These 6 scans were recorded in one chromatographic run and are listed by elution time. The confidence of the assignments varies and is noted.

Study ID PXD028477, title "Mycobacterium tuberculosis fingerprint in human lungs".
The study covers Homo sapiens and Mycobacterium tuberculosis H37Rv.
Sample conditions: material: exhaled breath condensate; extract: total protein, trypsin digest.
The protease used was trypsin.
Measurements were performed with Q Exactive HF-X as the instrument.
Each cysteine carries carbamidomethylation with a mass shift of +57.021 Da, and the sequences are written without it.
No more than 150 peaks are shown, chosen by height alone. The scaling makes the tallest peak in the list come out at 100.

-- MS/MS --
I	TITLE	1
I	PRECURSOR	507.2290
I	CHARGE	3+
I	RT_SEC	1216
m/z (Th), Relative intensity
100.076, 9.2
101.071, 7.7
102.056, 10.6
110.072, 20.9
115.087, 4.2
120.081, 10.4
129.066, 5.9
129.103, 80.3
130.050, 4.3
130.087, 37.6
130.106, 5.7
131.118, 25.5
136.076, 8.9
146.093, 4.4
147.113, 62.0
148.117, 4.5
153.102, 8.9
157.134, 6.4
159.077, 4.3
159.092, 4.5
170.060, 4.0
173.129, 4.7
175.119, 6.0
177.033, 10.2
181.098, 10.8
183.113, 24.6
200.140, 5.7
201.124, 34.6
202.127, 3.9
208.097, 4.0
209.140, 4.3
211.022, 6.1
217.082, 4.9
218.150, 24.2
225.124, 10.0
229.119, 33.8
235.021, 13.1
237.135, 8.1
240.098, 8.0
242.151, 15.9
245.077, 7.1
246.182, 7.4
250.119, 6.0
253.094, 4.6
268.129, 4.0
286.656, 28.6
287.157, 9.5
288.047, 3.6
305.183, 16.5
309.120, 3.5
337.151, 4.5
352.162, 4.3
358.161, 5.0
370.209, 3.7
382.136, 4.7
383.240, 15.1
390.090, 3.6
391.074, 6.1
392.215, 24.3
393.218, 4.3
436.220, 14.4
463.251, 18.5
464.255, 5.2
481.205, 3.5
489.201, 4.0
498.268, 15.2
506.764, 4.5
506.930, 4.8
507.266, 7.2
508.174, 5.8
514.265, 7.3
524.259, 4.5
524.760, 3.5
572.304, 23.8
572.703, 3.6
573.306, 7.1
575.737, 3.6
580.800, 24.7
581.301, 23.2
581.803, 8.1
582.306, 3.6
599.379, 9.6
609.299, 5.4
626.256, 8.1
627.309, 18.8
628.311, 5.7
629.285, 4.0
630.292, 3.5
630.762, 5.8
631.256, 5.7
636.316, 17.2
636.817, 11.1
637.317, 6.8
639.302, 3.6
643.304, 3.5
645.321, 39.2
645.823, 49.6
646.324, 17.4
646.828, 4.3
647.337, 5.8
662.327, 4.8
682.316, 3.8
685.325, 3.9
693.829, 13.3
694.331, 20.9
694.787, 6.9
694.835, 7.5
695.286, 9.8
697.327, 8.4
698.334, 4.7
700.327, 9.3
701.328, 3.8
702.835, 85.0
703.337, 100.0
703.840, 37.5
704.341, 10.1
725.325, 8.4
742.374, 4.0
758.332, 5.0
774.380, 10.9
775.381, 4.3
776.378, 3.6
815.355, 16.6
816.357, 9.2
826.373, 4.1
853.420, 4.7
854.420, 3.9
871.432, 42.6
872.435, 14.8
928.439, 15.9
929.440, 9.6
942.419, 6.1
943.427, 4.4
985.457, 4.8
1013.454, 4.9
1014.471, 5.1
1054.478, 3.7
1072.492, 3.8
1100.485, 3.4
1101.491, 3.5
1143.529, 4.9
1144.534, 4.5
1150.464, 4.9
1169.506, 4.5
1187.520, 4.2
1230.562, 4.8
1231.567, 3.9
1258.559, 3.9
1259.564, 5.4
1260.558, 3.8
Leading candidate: unknown
Measured neutral mass: 1518.665 Da

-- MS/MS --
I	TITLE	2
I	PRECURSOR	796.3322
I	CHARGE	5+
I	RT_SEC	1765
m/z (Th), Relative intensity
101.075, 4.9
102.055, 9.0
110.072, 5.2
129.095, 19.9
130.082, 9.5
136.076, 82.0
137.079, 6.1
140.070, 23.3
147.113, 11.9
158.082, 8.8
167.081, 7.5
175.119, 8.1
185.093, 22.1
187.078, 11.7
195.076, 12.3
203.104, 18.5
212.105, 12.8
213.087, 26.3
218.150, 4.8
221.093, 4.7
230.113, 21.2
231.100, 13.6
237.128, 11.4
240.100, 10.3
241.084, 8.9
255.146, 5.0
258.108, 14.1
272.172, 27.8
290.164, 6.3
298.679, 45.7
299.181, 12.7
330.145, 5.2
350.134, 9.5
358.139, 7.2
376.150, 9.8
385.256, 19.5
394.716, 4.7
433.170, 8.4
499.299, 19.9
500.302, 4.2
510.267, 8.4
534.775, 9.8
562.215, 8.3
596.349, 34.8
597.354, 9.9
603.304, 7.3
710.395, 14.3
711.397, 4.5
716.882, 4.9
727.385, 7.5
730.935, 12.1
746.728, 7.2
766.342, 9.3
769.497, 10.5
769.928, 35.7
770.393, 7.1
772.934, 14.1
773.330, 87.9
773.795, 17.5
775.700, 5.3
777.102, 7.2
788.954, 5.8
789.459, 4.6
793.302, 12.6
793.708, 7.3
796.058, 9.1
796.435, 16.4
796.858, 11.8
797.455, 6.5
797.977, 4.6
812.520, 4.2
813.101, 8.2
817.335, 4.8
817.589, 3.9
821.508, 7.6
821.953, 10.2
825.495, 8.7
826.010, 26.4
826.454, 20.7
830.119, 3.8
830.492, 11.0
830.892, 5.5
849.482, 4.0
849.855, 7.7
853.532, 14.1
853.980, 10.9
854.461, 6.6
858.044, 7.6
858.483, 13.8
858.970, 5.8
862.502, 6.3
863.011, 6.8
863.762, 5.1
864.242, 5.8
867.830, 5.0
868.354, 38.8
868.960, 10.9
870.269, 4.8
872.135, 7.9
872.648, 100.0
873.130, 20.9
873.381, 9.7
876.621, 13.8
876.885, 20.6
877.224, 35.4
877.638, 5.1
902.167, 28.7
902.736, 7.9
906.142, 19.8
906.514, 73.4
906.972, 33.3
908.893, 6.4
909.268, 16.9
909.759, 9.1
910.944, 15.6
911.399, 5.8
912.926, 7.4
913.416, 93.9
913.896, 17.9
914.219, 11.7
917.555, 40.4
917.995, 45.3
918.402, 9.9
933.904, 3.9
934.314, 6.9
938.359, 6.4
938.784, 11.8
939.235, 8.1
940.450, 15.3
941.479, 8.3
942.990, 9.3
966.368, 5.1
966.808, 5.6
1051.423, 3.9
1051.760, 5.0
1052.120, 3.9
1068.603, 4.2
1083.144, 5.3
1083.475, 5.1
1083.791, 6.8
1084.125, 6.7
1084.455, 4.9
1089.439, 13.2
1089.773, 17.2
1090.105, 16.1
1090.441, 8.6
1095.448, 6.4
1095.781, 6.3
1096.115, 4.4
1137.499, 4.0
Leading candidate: unknown
Measured neutral mass: 3976.625 Da

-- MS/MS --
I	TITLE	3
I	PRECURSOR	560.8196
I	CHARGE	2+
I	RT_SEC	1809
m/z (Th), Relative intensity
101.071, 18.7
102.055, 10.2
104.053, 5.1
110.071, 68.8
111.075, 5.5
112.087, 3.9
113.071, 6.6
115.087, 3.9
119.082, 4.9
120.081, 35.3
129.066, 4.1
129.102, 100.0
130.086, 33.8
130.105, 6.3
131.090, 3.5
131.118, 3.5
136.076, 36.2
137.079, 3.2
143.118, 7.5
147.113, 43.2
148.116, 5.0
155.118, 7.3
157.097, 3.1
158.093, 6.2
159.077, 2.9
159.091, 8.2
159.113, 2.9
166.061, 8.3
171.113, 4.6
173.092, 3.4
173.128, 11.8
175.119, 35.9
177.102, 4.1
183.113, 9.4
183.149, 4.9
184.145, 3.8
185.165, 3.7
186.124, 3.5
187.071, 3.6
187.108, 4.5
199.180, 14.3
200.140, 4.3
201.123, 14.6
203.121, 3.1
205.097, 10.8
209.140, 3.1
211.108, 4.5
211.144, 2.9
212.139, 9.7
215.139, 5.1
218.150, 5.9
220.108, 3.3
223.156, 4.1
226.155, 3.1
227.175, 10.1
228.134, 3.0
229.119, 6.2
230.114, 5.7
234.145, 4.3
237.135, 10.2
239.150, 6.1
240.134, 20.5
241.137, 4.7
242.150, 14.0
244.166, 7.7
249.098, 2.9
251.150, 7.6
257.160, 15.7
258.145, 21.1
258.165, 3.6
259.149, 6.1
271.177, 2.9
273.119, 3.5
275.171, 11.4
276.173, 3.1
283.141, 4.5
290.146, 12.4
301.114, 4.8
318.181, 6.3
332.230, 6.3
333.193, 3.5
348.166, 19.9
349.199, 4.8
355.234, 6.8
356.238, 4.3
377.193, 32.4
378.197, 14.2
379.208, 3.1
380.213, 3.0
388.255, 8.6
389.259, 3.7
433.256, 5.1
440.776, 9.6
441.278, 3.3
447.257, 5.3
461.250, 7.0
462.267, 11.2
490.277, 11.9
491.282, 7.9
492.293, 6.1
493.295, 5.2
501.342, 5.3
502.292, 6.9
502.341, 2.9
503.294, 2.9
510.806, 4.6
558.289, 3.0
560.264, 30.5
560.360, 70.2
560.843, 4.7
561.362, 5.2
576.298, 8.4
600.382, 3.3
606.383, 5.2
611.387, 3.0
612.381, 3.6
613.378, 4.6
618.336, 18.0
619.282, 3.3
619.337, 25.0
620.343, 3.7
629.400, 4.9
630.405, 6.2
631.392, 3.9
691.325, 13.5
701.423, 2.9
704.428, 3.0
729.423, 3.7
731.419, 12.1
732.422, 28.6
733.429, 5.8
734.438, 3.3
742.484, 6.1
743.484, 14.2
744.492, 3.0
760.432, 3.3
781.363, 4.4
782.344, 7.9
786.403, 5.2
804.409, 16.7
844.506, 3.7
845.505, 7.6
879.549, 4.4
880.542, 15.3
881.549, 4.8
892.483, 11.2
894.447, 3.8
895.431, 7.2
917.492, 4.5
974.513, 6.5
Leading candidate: none found
Measured neutral mass: 1119.625 Da

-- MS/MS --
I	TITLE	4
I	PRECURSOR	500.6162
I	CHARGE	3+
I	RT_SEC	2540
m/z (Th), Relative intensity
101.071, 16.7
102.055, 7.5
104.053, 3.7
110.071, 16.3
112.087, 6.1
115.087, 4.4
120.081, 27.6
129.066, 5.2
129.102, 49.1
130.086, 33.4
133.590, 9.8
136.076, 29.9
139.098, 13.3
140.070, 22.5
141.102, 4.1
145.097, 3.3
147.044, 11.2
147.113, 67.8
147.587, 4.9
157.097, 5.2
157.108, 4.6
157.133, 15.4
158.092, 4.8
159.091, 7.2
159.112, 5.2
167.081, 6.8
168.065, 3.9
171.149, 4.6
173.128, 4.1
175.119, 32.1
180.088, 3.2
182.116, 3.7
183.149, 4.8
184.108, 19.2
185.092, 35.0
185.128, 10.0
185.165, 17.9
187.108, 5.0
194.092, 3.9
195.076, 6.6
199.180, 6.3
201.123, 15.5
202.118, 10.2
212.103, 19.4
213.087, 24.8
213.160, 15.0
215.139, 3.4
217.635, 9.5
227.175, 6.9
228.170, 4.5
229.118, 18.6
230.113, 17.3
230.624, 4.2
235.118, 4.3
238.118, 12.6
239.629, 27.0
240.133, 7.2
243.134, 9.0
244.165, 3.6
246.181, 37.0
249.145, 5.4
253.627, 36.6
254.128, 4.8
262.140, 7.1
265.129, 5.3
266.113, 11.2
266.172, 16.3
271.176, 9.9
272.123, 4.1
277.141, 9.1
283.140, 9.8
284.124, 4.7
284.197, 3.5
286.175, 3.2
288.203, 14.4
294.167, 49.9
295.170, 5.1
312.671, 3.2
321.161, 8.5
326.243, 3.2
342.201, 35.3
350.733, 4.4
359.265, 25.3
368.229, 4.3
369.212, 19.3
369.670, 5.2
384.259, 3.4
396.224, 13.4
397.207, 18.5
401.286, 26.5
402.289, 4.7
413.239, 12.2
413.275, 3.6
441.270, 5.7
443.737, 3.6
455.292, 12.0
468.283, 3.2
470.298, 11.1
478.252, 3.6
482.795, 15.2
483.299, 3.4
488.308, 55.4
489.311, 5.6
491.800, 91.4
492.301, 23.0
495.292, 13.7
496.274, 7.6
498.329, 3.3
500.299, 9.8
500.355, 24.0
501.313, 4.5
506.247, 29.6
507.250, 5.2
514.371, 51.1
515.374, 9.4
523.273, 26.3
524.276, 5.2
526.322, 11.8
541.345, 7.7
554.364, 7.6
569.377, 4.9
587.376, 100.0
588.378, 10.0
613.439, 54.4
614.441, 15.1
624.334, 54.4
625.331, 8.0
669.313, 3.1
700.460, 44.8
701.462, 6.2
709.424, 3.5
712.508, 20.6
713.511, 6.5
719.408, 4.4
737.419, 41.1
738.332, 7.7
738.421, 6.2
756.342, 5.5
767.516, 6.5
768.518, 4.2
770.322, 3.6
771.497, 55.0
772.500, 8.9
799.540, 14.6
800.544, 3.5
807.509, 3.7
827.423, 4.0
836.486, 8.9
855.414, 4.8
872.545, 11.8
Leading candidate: unassigned
Measured neutral mass: 1498.827 Da

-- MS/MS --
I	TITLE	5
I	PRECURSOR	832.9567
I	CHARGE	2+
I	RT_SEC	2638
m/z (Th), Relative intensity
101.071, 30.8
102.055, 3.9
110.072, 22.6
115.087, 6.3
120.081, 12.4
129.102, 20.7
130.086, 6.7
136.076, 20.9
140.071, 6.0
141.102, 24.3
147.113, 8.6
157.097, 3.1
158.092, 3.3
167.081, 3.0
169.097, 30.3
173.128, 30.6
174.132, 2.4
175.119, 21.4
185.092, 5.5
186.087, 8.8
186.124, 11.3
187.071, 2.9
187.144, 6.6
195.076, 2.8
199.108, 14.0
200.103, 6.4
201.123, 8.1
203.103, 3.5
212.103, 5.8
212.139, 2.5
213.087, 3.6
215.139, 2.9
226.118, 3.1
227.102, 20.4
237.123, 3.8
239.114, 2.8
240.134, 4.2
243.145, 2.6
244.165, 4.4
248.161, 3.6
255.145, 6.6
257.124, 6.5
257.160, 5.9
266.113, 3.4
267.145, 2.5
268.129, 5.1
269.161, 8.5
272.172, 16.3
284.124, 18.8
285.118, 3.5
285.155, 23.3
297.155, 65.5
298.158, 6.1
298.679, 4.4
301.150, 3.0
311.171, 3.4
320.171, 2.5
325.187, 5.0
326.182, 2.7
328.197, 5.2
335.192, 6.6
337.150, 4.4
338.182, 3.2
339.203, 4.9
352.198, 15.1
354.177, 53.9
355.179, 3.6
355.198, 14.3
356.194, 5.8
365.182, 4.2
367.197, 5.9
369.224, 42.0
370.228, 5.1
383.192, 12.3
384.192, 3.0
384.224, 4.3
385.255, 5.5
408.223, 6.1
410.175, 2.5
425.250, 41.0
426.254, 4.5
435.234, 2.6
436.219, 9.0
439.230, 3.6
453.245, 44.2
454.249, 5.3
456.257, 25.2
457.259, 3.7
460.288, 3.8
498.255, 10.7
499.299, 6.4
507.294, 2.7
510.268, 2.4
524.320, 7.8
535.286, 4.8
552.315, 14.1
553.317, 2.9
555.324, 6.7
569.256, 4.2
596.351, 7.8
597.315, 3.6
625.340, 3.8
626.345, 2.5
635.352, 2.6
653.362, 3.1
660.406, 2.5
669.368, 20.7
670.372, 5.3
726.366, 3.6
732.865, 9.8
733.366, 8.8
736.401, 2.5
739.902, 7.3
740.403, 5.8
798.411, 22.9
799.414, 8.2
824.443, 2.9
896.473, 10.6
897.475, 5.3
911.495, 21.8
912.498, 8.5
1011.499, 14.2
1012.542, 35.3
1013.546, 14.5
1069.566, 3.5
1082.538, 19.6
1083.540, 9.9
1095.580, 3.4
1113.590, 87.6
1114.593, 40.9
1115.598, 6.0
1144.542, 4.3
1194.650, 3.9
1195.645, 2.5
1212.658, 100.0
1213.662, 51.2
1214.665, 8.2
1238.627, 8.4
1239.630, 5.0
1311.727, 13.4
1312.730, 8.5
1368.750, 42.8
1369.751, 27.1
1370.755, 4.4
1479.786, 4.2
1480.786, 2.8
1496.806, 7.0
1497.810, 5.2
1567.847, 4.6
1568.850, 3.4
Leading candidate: not identified
Measured neutral mass: 1663.899 Da

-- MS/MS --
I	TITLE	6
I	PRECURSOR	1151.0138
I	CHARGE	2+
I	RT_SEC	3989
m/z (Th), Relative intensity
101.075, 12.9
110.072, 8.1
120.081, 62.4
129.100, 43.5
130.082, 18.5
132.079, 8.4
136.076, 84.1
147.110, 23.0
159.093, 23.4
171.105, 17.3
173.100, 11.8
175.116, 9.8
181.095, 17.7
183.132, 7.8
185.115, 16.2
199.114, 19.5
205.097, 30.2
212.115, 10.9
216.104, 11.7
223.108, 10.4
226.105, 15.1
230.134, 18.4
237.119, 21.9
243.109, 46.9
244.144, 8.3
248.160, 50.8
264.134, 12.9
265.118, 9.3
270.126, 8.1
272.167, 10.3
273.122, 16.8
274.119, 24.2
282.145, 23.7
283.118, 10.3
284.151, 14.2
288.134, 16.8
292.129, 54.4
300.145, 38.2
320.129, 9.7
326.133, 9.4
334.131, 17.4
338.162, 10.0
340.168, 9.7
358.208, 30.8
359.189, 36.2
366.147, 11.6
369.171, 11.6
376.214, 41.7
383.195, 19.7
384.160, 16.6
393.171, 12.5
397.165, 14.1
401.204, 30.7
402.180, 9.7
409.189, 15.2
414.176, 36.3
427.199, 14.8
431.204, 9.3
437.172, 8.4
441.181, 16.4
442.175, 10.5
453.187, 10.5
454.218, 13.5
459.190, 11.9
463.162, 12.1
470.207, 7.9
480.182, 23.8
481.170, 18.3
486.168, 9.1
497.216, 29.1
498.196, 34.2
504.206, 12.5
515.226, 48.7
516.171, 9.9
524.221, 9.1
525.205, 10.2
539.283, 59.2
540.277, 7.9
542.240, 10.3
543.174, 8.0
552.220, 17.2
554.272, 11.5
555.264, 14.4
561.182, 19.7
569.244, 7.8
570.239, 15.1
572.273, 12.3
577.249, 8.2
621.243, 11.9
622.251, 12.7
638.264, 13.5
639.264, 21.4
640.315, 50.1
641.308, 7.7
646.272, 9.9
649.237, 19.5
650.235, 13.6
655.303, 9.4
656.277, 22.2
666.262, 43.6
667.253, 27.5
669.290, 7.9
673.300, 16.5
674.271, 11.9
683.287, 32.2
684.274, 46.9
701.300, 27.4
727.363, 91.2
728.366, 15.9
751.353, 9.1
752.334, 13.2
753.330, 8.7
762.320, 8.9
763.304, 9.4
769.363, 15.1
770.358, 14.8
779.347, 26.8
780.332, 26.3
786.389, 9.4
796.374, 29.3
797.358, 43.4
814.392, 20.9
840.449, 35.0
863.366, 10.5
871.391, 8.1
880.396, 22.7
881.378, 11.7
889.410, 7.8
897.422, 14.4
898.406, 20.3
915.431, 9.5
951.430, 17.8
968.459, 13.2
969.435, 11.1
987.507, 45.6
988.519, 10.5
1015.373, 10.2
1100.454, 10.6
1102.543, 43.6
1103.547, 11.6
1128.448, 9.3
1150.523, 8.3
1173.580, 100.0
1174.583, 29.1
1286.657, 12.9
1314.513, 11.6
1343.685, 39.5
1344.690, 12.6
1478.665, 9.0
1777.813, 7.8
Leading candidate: no reliable match
Measured neutral mass: 2300.013 Da